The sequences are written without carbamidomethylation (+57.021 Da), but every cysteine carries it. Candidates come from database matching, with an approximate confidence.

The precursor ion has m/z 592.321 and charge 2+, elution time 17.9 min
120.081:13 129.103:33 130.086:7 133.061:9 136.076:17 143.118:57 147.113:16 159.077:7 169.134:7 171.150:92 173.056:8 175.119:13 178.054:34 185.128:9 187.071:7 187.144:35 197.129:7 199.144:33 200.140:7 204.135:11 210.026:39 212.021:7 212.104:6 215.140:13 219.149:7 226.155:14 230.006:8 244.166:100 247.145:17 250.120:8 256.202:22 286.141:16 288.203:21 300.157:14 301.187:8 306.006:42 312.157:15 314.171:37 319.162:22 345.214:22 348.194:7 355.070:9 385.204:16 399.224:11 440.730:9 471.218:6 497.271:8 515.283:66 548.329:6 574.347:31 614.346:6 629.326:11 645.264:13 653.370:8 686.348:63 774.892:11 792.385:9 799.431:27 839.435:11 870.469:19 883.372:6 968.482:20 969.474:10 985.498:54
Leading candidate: KGQALEPSEPK (98%)
PTMs: none
Share of listed intensity explained: 24%
Bonds covered: 6 of 10
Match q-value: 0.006
Neutral mass: 1182.627 Da
Order taken from the database: K1-Q3, P7-E9
Ions assigned:
120.081 13 ?
129.103 33 y1-H2O
130.086 7 y1-NH3
133.061 9 ?
136.076 17 ?
143.118 57 ?
147.113 16 y1
159.077 7 ?
169.134 7 ?
171.150 92 ?
173.056 8 ?
175.119 13 ?
178.054 34 ?
185.128 9 ?
187.071 7 ?
187.144 35 ?
197.129 7 ?
199.144 33 ?
200.140 7 ?
204.135 11 ?
210.026 39 ?
212.021 7 ?
212.104 6 ?
215.140 13 ?
219.149 7 ?
226.155 14 y2-H2O
230.006 8 ?
244.166 100 y2
247.145 17 ?
250.120 8 ?
256.202 22 ?
286.141 16 ?
288.203 21 ?
300.157 14 ?
301.187 8 ?
306.006 42 ?
312.157 15 ?
314.171 37 b6++
319.162 22 ?
345.214 22 ?
348.194 7 ?
355.070 9 ?
385.204 16 ?
399.224 11 ?
440.730 9 ?
471.218 6 ?
497.271 8 ?
515.283 66 ?
548.329 6 ?
574.347 31 ?
614.346 6 ?
629.326 11 ?
645.264 13 ?
653.370 8 ?
686.348 63 y6
774.892 11 ?
792.385 9 ?
799.431 27 y7
839.435 11 ?
870.469 19 y8
883.372 6 ?
968.482 20 ?
969.474 10 ?
985.498 54 ?

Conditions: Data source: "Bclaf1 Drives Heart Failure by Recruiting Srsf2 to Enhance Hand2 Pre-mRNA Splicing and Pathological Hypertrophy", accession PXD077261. The biological source of the sample is Mus musculus. The sample: extract: gel band, in-gel tryptic digest. The proteins underwent trypsin digestion. The mass spectrometer used was Q Exactive, with HCD as the fragmentation method.